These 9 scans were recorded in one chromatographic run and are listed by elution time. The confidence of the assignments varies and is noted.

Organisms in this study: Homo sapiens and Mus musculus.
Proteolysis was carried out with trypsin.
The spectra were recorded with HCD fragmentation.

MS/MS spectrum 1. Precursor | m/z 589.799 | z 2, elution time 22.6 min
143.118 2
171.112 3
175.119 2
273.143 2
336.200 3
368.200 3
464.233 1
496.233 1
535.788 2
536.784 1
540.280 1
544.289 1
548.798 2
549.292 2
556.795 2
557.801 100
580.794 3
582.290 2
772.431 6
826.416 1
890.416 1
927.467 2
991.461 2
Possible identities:
1. VATGDRTVM(ox)GR [80%]
Peak labels:
557.801 → prec-CH4SO++
580.794 → prec-H2O++
368.200 → y6++
336.200 → y6-CH4SO++
171.112 → b2
143.118 → a2
582.290 → b6-H2O
991.461 → y9-NH3
175.119 → y1
496.233 → y9-NH3++
890.416 → y8-NH3

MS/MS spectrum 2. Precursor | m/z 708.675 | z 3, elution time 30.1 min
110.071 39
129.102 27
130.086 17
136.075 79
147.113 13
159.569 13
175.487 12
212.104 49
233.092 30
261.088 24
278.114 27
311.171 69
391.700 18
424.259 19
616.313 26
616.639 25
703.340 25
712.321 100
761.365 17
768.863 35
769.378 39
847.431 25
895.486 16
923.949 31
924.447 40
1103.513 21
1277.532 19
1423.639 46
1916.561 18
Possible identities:
1. YNPNVLPVQC(triox)TGKRDEDK [35%]
Peak labels:
712.321 → y12++
136.075 → Y immonium
311.171 → PNV internal
212.104 → NP internal
1423.639 → y12
924.447 → y16++ isotope
768.863 → y13++
923.949 → y16++
278.114 → b2
129.102 → y1-H2O
847.431 → y7
261.088 → b2-NH3
130.086 → y1-NH3
147.113 → y1

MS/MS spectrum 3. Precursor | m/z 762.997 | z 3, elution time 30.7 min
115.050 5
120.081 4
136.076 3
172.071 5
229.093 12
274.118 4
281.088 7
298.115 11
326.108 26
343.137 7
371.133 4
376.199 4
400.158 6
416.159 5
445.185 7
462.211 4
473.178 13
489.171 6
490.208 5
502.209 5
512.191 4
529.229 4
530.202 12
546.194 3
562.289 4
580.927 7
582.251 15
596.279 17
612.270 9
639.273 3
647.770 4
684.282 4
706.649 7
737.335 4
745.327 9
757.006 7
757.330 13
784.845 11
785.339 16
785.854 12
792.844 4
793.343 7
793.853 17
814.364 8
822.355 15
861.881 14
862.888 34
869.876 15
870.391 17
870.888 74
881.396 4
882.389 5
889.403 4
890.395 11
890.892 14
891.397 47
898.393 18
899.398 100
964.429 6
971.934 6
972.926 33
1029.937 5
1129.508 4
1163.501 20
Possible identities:
1. GGGGNFGP(ox)GPGSNFRGGSDGYGSGR [45%]
2. GGGGNFGPGP(ox)GSNFRGGSDGYGSGR [20%]
Peak labels for the first candidate:
899.398 → y19++
870.888 → y18++
972.926 → y20++
326.108 → b5-NH3
596.279 → y6
890.892 → y19-NH3++
861.881 → y18-H2O++
757.330 → prec-NH3+++
473.178 → b6-NH3
785.854 → y16++
530.202 → b7-NH3
229.093 → b4
890.395 → y19-H2O++
745.327 → b17++
814.364 → b10
757.006 → prec-H2O+++
343.137 → b5
964.429 → y20-NH3++
1029.937 → y21++
490.208 → b6
172.071 → b3
115.050 → b2
120.081 → F immonium
737.335 → y15++
462.211 → a6
376.199 → y4
136.076 → Y immonium

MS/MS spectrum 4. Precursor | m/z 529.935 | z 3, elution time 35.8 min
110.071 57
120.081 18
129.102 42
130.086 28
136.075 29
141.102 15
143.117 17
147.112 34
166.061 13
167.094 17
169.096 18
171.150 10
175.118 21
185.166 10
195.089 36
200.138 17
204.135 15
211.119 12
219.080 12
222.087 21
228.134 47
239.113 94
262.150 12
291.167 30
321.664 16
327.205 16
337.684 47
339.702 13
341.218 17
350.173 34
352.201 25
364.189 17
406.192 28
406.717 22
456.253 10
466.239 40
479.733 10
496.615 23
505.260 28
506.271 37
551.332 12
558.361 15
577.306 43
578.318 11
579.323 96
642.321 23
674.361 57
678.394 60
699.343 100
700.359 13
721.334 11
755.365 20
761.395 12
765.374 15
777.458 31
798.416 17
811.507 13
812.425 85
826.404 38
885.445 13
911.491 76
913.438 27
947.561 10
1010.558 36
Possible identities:
1. DSERGPLASPAFSPR via the M+1 peak [55%]
2. DPERGSLASPAFSPR via the M+1 peak [30%]
Peak labels for the first candidate:
674.361 → y6
337.684 → y6++
577.306 → y5
826.404 → b8
506.271 → y4
913.438 → b9
175.118 → y1
755.365 → b7
120.081 → F immonium
885.445 → a9
761.395 → y7

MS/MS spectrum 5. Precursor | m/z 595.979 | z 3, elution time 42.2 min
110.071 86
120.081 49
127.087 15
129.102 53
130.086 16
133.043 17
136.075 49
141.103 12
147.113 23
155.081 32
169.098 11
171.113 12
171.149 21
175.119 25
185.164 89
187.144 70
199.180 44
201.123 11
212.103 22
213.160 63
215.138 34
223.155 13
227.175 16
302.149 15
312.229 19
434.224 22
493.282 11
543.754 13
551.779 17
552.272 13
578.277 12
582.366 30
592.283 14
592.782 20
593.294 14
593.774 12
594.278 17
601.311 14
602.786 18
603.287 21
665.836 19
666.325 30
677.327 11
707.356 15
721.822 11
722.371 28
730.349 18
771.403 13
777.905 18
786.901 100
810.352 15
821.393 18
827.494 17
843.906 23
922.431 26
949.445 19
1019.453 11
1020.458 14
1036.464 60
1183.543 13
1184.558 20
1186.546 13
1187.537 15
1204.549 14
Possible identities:
1. VIVVGNPANTNC(cam)LTAS(fo)K [55%]
2. VIVVGNPANTNC(cam)LT(fo)ASK [30%]
Peak labels for the first candidate:
185.164 → a2
213.160 → b2
1036.464 → y9
129.102 → y1-H2O
582.366 → b6
922.431 → y8
147.113 → y1
434.224 → y4
603.287 → y11++ isotope
312.229 → b3
602.786 → y11++
821.393 → y7
133.043 → C(cam) immonium
594.278 → y11-NH3++
130.086 → y1-NH3
1187.537 → y11-NH3
1204.549 → y11
1186.546 → y11-H2O
593.774 → y11-H2O++
1019.453 → y9-NH3

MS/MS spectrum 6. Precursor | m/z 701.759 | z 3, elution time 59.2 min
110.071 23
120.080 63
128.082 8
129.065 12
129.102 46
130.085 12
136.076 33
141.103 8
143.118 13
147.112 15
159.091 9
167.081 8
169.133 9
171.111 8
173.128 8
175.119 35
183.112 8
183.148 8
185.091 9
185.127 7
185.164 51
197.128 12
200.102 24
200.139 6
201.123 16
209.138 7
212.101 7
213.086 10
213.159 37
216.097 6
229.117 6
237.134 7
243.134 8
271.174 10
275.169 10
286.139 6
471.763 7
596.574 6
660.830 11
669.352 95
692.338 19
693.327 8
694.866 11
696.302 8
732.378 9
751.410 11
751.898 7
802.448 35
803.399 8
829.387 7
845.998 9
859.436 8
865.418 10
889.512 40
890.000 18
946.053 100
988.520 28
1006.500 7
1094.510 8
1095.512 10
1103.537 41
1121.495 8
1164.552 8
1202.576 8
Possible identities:
1. LVLSSPR(me2)PVLAPLSIAGEQK [35%]
Peak labels:
946.053 → y18++
185.164 → a2
129.102 → y1-H2O
889.512 → y17++
213.159 → b2
147.112 → y1
130.085 → y1-NH3
275.169 → y2
845.998 → y16++
732.378 → y7
471.763 → y9++

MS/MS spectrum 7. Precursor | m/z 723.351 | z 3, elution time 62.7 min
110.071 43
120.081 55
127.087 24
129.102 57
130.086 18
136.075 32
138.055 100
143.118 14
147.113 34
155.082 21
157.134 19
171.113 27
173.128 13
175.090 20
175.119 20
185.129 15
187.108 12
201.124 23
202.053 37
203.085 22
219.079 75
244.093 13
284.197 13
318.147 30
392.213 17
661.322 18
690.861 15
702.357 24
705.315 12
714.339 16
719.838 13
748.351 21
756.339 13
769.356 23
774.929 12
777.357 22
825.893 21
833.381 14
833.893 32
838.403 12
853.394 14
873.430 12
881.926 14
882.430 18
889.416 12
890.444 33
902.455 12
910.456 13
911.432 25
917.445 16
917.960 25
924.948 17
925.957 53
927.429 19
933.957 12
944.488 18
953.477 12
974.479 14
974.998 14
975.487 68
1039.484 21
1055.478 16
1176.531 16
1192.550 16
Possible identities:
1. AM(ox)VALIDVFH(ox)QYSGREGDK [65%]
Peak labels:
219.079 → b2
975.487 → y17++
129.102 → y1-H2O
120.081 → F immonium
925.957 → y16++
110.071 → H immonium
147.113 → y1
890.444 → y15++
833.893 → y14++
136.075 → Y immonium
318.147 → b3
171.113 → VA internal
911.432 → y8
777.357 → y13++
155.082 → b2-CH4SO
748.351 → y7
1039.484 → y9
157.134 → AL-CO internal
130.086 → y1-NH3
882.430 → y15-NH3++ isotope
661.322 → y6
917.445 → y16-NH3++
1192.550 → y10
185.129 → AL internal
143.118 → VA-CO internal
881.926 → y15-NH3++
719.838 → y12++
284.197 → VAL internal

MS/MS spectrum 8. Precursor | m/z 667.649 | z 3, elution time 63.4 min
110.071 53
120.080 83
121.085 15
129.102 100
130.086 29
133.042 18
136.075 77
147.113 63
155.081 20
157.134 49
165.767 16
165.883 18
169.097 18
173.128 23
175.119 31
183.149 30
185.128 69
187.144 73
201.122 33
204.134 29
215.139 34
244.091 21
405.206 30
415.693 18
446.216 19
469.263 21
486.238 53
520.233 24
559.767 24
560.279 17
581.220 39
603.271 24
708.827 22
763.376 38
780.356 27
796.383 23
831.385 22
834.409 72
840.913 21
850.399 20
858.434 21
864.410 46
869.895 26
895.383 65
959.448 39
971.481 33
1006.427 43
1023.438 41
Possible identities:
1. LAVTSYNDIQDLM(ox)DSGNK via the M+1 peak [90%]
Elemental formula: C83H134N22O33S; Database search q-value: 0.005; Stretches of unproven order: L1-A2, V3-D8, L12-M13, S15-N17
Peak labels:
129.102 → y1-H2O
136.075 → Y immonium
185.128 → b2
895.383 → y8
147.113 → y1
157.134 → a2
864.410 → b8
1023.438 → y9
959.448 → y9-CH4SO
405.206 → y4
130.086 → y1-NH3
780.356 → y7
559.767 → y10-H2O++
603.271 → y6-CH4SO
520.233 → y5
831.385 → y8-CH4SO

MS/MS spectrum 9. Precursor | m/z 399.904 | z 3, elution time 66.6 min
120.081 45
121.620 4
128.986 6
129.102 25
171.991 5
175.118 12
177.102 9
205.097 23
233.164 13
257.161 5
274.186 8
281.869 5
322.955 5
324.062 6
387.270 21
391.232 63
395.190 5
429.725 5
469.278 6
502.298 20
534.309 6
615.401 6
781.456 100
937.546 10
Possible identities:
1. APITIPMSLVR [35%]
Peak labels:
387.270 → y3
175.118 → y1
274.186 → y2
257.161 → y2-NH3